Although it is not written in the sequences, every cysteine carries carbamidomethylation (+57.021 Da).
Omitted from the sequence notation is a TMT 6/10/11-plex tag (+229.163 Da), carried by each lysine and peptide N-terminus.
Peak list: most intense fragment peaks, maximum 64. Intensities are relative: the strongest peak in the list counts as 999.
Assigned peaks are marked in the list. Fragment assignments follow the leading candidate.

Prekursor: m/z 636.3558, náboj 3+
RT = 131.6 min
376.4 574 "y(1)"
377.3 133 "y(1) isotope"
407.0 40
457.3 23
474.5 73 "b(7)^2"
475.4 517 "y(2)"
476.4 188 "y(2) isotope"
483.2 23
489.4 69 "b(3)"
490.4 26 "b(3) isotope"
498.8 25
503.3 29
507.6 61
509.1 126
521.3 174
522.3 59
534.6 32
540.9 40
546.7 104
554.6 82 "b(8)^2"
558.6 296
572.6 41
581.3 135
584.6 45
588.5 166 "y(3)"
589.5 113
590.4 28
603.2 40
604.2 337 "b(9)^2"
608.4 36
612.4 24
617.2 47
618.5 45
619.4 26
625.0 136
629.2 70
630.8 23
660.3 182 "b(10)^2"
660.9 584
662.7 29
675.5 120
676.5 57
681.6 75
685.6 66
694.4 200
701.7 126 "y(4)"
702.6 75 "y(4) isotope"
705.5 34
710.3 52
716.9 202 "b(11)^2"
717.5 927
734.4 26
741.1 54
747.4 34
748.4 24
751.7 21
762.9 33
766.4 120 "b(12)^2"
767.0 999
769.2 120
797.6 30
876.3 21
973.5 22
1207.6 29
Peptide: SGDICNACVLLVK
Confidence: confident
Modifications: only the fixed ones
Elemental formula: C76[13C]8H145N19[15N]2O24S2
Calculated mass: 1906.0422 Da
Precursor mass error: +1.8 ppm
Matched intensity: 35%
Bonds covered: 7 of 12
Neutral mass: 1906.046 Da
Order not fixed by the main ion series: S1-D3, I4-A7

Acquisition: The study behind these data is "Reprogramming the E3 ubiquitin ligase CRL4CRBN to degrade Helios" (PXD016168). Taxon: Homo sapiens. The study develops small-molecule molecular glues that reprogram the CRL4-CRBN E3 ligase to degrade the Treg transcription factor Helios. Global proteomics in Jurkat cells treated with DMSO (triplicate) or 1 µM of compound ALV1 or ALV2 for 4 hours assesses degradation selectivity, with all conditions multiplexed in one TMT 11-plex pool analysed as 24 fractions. The sample: run type: fraction series; strain: Jurkat; material: cells; health: T-cell acute lymphoblastic leukemia cell line; time: 4 hours; tmt channels: vehicle (DMSO) x3, ALV1 1 µM, ALV2 1 µM; fraction: 11. Proteolysis was carried out with trypsin. The mass spectrometer used was Orbitrap Fusion Lumos, with CID as the fragmentation method. Fragment masses are of low resolution, good to about 0.5 m/z.